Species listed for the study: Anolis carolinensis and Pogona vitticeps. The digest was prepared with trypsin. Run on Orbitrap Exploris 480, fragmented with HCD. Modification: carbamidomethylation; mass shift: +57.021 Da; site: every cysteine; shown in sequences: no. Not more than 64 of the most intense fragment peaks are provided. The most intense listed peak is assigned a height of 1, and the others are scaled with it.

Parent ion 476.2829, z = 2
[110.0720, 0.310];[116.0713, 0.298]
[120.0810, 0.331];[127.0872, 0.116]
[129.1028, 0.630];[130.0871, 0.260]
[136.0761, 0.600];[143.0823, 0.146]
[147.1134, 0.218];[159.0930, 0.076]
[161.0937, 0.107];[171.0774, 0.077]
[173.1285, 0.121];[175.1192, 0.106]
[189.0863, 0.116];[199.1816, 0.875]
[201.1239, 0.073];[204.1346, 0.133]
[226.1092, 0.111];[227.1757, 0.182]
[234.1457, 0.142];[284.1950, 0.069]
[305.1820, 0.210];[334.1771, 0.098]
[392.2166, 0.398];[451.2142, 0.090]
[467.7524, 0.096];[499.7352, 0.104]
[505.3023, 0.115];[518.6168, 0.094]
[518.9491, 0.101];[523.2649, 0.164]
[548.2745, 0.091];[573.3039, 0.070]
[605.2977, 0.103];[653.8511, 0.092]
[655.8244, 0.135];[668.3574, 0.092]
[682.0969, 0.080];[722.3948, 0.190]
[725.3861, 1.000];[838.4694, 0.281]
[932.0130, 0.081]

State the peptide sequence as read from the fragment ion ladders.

The precursor at m/z 476.2829, charge 2+, has a neutral mass of 950.551 Da.

y ladder, starting at 19.018 for water plus a proton, read from the C-terminus:
y1 147.1134: +128.0956 = K
y2 204.1346: +57.0212 = G
y3 305.1820: +101.0474 = T
y4 392.2166: +87.0346 = S
y5 505.3023: +113.0857 = L/I
y6 668.3574: +163.0551 = Y
y7 725.3861: +57.0287 = G
y8 838.4694: +113.0833 = L/I
Taking the last y ion from MH+ leaves 113.09 = L/I

b ladder, read from the N-terminal end, beginning with a proton (1.007):
b2 227.1757: +226.1684 = perhaps L/I + L/I
b3 284.1950: +57.0193 = G

Assigned peptide ILGYISTGK, theoretical mass 950.544 Da. The mass differences alone cannot distinguish L from I.

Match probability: 0.99
Annotation:
725.3861 → y7
199.1816 → a2
129.1028 → y1-H2O
136.0761 → Y immonium
392.2166 → y4
838.4694 → y8
130.0871 → y1-NH3
147.1134 → y1
305.1820 → y3
227.1757 → b2
204.1346 → y2
173.1285 → internal-IS-CO
189.0863 → internal-ST
505.3023 → y5
161.0937 → internal-ST-CO
334.1771 → internal-LGY
668.3574 → y6
171.0774 → internal-ST-H2O
201.1239 → internal-IS
284.1950 → b3